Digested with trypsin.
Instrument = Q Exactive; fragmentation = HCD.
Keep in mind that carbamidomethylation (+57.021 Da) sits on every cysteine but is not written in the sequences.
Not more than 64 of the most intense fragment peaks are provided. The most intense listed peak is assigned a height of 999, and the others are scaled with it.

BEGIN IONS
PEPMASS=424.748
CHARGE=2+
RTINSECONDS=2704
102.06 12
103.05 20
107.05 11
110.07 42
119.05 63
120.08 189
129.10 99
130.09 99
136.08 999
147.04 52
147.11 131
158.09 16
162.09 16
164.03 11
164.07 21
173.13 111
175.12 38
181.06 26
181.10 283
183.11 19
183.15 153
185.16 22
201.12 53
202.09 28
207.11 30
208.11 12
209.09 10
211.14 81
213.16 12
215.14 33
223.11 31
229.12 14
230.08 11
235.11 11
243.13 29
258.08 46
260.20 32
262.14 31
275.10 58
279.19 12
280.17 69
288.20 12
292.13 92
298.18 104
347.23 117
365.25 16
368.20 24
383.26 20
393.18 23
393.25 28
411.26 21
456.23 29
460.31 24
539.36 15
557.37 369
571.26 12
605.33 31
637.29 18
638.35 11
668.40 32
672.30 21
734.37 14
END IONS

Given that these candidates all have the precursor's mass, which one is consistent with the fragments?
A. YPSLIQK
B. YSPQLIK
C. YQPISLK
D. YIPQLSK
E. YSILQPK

Answer: C

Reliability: 95%
Peak identities:
| m/z | ion |
|---|---|
| 129.10 | y1-H2O |
| 130.09 | y1-NH3 |
| 136.08 | imm Y |
| 147.11 | y1 |
| 173.13 | internal IS-CO |
| 183.11 | internal IS-H2O |
| 183.15 | internal PI-CO |
| 201.12 | internal IS |
| 211.14 | internal PI |
| 260.20 | y2 |
| 275.10 | b2-NH3 |
| 279.19 | y5 2+ |
| 280.17 | internal PIS-H2O |
| 292.13 | b2 |
| 298.18 | internal PIS |
| 347.23 | y3 |
| 411.26 | internal PISL |
| 460.31 | y4 |
| 539.36 | y5-H2O |
| 557.37 | y5 |
| 668.40 | y6-NH3 |